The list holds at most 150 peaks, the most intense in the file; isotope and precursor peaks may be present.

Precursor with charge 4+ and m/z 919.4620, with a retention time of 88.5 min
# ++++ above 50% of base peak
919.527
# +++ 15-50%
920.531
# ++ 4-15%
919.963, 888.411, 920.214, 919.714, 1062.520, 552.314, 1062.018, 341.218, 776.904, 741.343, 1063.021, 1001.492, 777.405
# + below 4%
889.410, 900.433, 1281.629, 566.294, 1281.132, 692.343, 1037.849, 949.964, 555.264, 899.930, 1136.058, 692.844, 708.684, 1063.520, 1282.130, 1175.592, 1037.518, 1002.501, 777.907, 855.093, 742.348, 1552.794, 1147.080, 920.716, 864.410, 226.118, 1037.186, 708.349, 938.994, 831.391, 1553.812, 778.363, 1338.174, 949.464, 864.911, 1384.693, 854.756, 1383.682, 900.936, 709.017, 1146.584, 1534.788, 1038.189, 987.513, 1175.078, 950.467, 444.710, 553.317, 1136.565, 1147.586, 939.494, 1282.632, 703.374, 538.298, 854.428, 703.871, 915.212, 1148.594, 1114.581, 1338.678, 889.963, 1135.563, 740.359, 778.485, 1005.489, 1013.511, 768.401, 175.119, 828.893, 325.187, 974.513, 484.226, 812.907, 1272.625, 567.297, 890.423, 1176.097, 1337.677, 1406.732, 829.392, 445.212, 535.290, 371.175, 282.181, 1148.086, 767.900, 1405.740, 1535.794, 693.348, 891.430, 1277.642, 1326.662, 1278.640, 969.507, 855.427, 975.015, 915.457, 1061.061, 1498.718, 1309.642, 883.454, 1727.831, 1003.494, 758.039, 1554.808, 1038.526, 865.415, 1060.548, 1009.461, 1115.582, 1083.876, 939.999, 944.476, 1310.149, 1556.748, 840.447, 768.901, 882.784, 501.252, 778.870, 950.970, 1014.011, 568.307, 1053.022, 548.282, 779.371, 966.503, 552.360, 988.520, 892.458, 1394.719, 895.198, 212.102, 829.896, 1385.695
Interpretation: VTVEHPDKLEEKFPQVAATGDGPDIIFWAH(cam)DR - 0.40; VTVEHPDKLEEKFPQVAATGDGPDIIFWAHD(cam)R - 0.35
Peak labels (top candidate):
888.411	y6
1062.520	y19 2+ isotope
1062.018	y19 2+
776.904	b13 2+
741.343	y5
1063.021	y19 2+ 2nd isotope
1001.492	y7
777.405	b13 2+ isotope
889.410	y6 isotope
900.433	y16 2+ isotope
1281.629	b24 2+ isotope
566.294	b5
1281.132	b24 2+
692.343	y11 2+
1037.849	y27 3+ 2nd isotope
949.964	y17 2+ isotope
555.264	y4
899.930	y16 2+
1136.058	y20 2+ isotope
692.844	y11 2+ isotope
708.684	y19 3+ isotope
1063.520	y19 2+ 3rd isotope
1282.130	b24 2+ 2nd isotope
1037.518	y27 3+ isotope
1002.501	y7 isotope
777.907	b13 2+ 2nd isotope
855.093	b24 3+ 2nd isotope
742.348	y5 isotope
1552.794	b13
1147.080	b21 2+ isotope
864.410	y15 2+
226.118	PQ internal
1037.186	y27 3+
708.349	y19 3+
938.994	b16 2+
1338.174	b25 2+ isotope
949.464	y17 2+
864.911	y15 2+ isotope
1384.693	y11 isotope
854.756	b24 3+ isotope
1383.682	y11
900.936	y16 2+ 2nd isotope
709.017	y19 3+ 2nd isotope
1146.584	b21 2+
1534.788	b13-H2O
1038.189	y27 3+ 3rd isotope
1175.078	b22 2+
950.467	y17 2+ 2nd isotope
444.710	y6 2+
1136.565	y20 2+ 2nd isotope
1147.586	b21 2+ 2nd isotope
939.494	b16 2+ isotope
1282.632	b24 2+ 3rd isotope
703.374	b12 2+
538.298	a5
854.428	b24 3+
703.871	b12 2+ isotope
915.212	precursor-NH3 4+
1114.581	y8
1338.678	b25 2+ 2nd isotope
1135.563	y20 2+
768.401	b13-NH3 2+
175.119	y1
828.893	y14 2+
325.187	PQV internal
974.513	b17 2+
484.226	y3
1272.625	b24-NH3 2+
567.297	b5 isotope
1337.677	b25 2+
1406.732	b12 isotope
829.392	y14 2+ isotope
445.212	y6 2+ isotope
371.175	y5 2+
282.181	b3-H2O
1148.086	b21 2+ 3rd isotope
767.900	b13-H2O 2+
1405.740	b12
1535.794	b13-H2O isotope
693.348	y11 2+ 2nd isotope
1277.642	b11
1326.662	y10
1278.640	b11 isotope
855.427	b24 3+ 3rd isotope
975.015	b17 2+ isotope
915.457	precursor-NH3 4+ isotope
1498.718	y12
1309.642	y10-NH3
1727.831	y15
865.415	y15 2+ 2nd isotope
1060.548	b19 2+
1115.582	y8 isotope
939.999	b16 2+ 2nd isotope
768.901	b13-NH3 2+ isotope
501.252	y7 2+
950.970	y17 2+ 3rd isotope
568.307	PQVAAT internal
1053.022	y19-H2O 2+
548.282	b5-H2O
966.503	y25 3+
829.896	y14 2+ 2nd isotope
1385.695	y11 2nd isotope

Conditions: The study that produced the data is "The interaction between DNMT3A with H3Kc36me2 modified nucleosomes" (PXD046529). The sample is from Homo sapiens. Recorded for this sample: material: recombinant DNMT3A1 (1-427) in complex with H3Kc36me2 nucleosomes; treatment: EDC/sulfo-NHS cross-linking; extract: gel bands above DNMT3A1 1-427, tryptic digest. Cleavage enzyme: trypsin. The mass spectrometer was Orbitrap Fusion Lumos.